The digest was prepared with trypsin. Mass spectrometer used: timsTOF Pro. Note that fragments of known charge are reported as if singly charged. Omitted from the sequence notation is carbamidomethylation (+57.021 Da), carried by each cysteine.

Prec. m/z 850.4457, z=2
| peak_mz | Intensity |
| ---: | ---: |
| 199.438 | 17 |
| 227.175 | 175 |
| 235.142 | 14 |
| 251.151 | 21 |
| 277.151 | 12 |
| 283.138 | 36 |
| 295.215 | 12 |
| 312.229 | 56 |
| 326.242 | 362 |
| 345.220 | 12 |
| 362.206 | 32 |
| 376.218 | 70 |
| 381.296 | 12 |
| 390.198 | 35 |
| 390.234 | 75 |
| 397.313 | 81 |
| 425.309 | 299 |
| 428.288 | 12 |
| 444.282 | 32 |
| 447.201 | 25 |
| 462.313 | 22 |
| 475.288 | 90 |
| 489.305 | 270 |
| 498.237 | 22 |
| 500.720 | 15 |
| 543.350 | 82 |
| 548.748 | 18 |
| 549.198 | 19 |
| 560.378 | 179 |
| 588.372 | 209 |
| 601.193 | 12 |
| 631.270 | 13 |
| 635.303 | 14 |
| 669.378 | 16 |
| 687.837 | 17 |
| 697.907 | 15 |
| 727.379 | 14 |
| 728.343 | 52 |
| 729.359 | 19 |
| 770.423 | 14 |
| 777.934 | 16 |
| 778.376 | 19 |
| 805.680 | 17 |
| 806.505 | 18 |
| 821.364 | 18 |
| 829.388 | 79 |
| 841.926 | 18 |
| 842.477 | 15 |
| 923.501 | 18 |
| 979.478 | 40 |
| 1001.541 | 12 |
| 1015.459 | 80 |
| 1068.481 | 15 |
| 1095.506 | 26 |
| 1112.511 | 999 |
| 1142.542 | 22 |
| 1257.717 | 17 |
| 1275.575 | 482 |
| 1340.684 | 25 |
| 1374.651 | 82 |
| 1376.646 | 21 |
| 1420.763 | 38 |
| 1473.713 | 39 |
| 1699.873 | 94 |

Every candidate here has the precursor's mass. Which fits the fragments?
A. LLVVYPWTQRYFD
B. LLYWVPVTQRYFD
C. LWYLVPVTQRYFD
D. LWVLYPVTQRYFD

It's A: LLVVYPWTQRYFD. How many b and y ions does each candidate match? 12 for A, 5 for B, 2 for C and 2 for D.

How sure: very strong
Labelled peaks:
  728.343 y5
  829.388 y6
  1015.459 y7
  1112.511 y8
  1275.575 y9
  1374.651 y10
  687.837 y10++
  1473.713 y11
  227.175 b2
  326.242 b3
  425.309 b4
  588.372 b5
  1095.506 y8-NH3
  397.313 a4
  560.378 a5
  841.926 precursor-NH3++
  1699.873 precursor
  312.229 int. LVV
  362.206 int. VVY
  447.201 int. YPW
  475.288 int. LVVY